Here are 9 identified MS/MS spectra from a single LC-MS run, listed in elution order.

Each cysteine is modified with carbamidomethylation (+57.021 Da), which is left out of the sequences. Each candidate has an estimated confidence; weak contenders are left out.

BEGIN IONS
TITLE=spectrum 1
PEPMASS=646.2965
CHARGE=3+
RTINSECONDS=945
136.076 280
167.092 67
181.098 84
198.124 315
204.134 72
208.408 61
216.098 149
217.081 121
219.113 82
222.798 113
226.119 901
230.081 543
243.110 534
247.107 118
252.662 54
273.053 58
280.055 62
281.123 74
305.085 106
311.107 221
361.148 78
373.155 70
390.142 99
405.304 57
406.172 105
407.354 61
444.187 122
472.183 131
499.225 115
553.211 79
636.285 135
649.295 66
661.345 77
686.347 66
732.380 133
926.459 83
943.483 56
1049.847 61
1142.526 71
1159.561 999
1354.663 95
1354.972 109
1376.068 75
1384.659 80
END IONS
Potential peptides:
* GGQYM[Oxidation]PQPGLQQHAGHQS (0.90)
Backbone bonds with an ion: 6 of 17; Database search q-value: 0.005
Identified fragments: 499.225 (y(5)) | 636.285 (y(6)) | 1159.561 (y(11)) | 1384.659 (y(13)) | 243.110 (b(3)) | 406.172 (b(4)) | 553.211 (b(5)) | 216.098 (y(2)-H2O) | 217.081 (y(2)-NH3) | 1142.526 (y(11)-NH3) | 373.155 (int. M[Oxidation]PQ) | 661.345 (int. PGLQQH) | 136.076 (imm. Y)

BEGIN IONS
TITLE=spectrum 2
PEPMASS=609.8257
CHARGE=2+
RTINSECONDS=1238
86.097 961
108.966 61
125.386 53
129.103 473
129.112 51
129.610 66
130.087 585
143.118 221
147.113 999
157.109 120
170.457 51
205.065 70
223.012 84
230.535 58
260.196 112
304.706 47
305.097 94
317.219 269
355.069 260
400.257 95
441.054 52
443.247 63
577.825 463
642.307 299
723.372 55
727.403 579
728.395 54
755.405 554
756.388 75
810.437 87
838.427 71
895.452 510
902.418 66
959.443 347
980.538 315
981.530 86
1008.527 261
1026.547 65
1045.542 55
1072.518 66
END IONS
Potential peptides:
* RQWGGGIM[Oxidation]GIK (0.99)
Backbone bonds with an ion: 5 of 10; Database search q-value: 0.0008
Identified fragments: 147.113 (y(1)) | 260.196 (y(2)) | 317.219 (y(3)) | 642.307 (b(6)) | 755.405 (b(7)) | 902.418 (b(8)) | 959.443 (b(9)) | 1072.518 (b(10)) | 129.103 (y(1)-H2O) | 130.087 (y(1)-NH3) | 838.427 (b(8)-CH4SO) | 895.452 (b(9)-CH4SO) | 1008.527 (b(10)-CH4SO) | 129.112 (a(1)) | 443.247 (a(3)) | 577.825 (prec-CH4SO^2) | 205.065 (int. M[Oxidation]G) | 86.097 (imm. L/I)

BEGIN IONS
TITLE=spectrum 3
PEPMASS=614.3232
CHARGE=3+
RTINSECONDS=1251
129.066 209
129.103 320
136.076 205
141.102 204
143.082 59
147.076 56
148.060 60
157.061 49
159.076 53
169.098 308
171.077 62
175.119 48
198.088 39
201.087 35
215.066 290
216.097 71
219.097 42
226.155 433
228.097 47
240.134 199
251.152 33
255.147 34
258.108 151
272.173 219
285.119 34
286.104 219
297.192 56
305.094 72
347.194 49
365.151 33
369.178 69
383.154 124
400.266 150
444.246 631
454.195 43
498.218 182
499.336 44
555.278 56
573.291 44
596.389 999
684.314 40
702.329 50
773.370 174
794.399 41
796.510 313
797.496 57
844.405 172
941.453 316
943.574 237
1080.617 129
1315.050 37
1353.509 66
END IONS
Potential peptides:
* GASSANTGDHFSIPVKPR (0.90)
Backbone bonds with an ion: 9 of 17; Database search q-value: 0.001
Identified fragments: 175.119 (y(1)) | 272.173 (y(2)) | 400.266 (y(3)) | 499.336 (y(4)) | 596.389 (y(5)) | 796.510 (y(7)) | 943.574 (y(8)) | 129.066 (b(2)) | 216.097 (b(3)) | 255.147 (y(2)-NH3) | 198.088 (b(3)-H2O) | 285.119 (b(4)-H2O)

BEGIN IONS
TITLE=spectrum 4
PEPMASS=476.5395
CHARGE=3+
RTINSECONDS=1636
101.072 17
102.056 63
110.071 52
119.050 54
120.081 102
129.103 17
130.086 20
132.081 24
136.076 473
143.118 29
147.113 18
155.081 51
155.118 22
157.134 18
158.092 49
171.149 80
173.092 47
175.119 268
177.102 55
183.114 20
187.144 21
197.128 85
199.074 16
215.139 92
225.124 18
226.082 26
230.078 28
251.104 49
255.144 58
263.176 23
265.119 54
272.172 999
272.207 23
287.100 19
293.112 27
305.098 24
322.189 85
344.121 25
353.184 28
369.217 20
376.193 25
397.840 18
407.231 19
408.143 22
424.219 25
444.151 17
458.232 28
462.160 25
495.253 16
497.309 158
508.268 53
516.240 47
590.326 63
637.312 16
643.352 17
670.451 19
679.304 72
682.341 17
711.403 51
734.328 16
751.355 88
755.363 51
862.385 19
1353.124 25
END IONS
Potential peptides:
* GGNDYEIYEDPR (0.90)
Backbone bonds with an ion: 5 of 11; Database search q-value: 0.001
Identified fragments: 175.119 (y(1)) | 272.172 (y(2)) | 516.240 (y(4)) | 679.304 (y(5)) | 344.121 (b(4)) | 158.092 (y(1)-NH3) | 255.144 (y(2)-NH3) | 230.078 (int. ND) | 265.119 (int. YE-CO) | 287.100 (int. GND) | 293.112 (int. YE) | 408.143 (int. DYE) | 102.056 (imm. E) | 136.076 (imm. Y)

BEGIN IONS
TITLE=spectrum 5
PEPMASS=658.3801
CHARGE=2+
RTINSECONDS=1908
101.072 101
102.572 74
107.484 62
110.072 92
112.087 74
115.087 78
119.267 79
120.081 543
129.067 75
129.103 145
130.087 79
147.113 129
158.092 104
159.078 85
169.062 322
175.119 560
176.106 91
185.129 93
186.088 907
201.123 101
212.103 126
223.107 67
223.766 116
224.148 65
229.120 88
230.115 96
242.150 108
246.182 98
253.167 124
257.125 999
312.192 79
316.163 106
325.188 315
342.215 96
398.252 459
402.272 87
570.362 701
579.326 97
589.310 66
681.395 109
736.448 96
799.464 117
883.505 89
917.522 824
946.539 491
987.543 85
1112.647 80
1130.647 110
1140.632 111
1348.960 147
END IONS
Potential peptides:
* GQAIFTQPAGVVK (0.90)
Backbone bonds with an ion: 8 of 12; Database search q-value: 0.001
Identified fragments: 147.113 (y(1)) | 246.182 (y(2)) | 402.272 (y(4)) | 570.362 (y(6)) | 799.464 (y(8)) | 946.539 (y(9)) | 186.088 (b(2)) | 257.125 (b(3)) | 129.103 (y(1)-H2O) | 130.087 (y(1)-NH3) | 681.395 (y(7)-NH3) | 1112.647 (y(11)-H2O) | 169.062 (b(2)-NH3) | 158.092 (a(2)) | 185.129 (int. AI) | 212.103 (int. TQ-H2O) | 230.115 (int. TQ) | 325.188 (int. PAGV) | 101.072 (imm. Q) | 120.081 (imm. F)
Likely also present: GALRPLQFVSAR [z=2] - 129.067 (b(2)) | 175.119 (y(1)) | 242.150 (b(3)) | 398.252 (b(4)) | 579.326 (y(5)) | 736.448 (b(7)) | 917.522 (y(8))

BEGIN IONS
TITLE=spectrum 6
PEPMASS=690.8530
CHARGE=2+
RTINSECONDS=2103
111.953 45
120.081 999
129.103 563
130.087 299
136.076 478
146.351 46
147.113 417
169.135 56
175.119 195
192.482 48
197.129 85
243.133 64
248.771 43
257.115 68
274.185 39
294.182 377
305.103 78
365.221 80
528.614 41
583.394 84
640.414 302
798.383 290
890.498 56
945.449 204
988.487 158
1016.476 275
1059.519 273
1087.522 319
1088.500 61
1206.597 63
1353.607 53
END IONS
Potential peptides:
* RVYESYFAAFK (0.99)
Backbone bonds with an ion: 5 of 10; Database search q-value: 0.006
Identified fragments: 147.113 (y(1)) | 294.182 (y(2)) | 365.221 (y(3)) | 798.383 (b(6)) | 945.449 (b(7)) | 1016.476 (b(8)) | 1087.522 (b(9)) | 129.103 (y(1)-H2O) | 130.087 (y(1)-NH3) | 988.487 (a(8)) | 120.081 (imm. F) | 136.076 (imm. Y)

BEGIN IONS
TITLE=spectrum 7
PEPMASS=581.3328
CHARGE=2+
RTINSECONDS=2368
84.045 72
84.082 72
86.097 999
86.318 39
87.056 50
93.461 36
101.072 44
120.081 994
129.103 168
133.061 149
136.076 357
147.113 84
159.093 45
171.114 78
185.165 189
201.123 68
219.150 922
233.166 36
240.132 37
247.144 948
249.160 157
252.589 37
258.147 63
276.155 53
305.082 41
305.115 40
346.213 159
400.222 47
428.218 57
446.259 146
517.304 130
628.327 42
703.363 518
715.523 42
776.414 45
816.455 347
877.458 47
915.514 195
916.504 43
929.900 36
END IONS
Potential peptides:
* VFVIGEAGIEK (0.99)
Backbone bonds with an ion: 7 of 10; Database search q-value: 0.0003
Identified fragments: 147.113 (y(1)) | 276.155 (y(2)) | 446.259 (y(4)) | 517.304 (y(5)) | 703.363 (y(7)) | 816.455 (y(8)) | 915.514 (y(9)) | 247.144 (b(2)) | 346.213 (b(3)) | 129.103 (y(1)-H2O) | 258.147 (y(2)-H2O) | 628.327 (y(6)-H2O) | 219.150 (a(2)) | 171.114 (int. IG) | 84.045 (imm. E-H2O) | 84.082 (imm. K-NH3) | 86.097 (imm. L/I) | 120.081 (imm. F)

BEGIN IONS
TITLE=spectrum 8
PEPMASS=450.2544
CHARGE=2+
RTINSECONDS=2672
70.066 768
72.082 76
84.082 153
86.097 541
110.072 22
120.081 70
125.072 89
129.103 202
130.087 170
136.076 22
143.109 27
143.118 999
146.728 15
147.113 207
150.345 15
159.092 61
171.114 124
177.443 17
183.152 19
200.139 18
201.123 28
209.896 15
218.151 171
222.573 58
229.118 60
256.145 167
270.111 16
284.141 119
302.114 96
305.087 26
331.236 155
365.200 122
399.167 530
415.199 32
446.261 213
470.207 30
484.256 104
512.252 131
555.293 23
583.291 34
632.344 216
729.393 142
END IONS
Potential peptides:
* GLPWDIAK (0.99)
Backbone bonds with an ion: 6 of 7; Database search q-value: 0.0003
Identified fragments: 147.113 (y(1)) | 218.151 (y(2)) | 331.236 (y(3)) | 446.261 (y(4)) | 632.344 (y(5)) | 729.393 (y(6)) | 365.200 (y(6)^2) | 171.114 (b(2)) | 129.103 (y(1)-H2O) | 130.087 (y(1)-NH3) | 200.139 (y(2)-H2O) | 201.123 (y(2)-NH3) | 143.118 (a(2)) | 229.118 (int. DI) | 256.145 (int. PW-CO) | 284.141 (int. PW) | 302.114 (int. WD) | 399.167 (int. PWD) | 415.199 (int. WDI) | 512.252 (int. LPWD) | 583.291 (int. PWDIA) | 70.066 (imm. P) | 84.082 (imm. K-NH3) | 86.097 (imm. L/I) | 159.092 (imm. W)

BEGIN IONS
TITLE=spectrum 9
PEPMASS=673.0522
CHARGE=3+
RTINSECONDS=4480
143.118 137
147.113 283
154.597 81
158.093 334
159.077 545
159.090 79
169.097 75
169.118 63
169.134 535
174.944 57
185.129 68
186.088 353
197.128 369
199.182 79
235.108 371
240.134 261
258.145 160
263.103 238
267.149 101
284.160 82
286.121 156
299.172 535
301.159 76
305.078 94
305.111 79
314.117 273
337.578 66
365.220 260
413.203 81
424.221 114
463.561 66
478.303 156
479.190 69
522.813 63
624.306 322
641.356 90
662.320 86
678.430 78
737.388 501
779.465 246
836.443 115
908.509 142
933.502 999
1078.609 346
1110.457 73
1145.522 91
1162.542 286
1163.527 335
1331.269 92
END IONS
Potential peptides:
* NAIITGAAGGIGLETSILFAK (0.99)
Backbone bonds with an ion: 10 of 20; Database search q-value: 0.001
Identified fragments: 147.113 (y(1)) | 365.220 (y(3)) | 478.303 (y(4)) | 678.430 (y(6)) | 779.465 (y(7)) | 908.509 (y(8)) | 1078.609 (y(10)) | 186.088 (b(2)) | 299.172 (b(3)) | 641.356 (b(7)) | 158.093 (a(2))

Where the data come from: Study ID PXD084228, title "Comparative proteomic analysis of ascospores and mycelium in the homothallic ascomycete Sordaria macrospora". The sample was prepared from Sordaria macrospora. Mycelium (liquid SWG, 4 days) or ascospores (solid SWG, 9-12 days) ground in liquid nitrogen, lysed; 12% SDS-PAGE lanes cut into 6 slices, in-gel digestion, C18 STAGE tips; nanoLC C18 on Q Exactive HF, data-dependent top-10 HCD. Sample details: genotype: wild type; medium: SWG medium. The proteins were cleaved with trypsin. Precursors were fragmented using HCD; instrument: Q Exactive HF.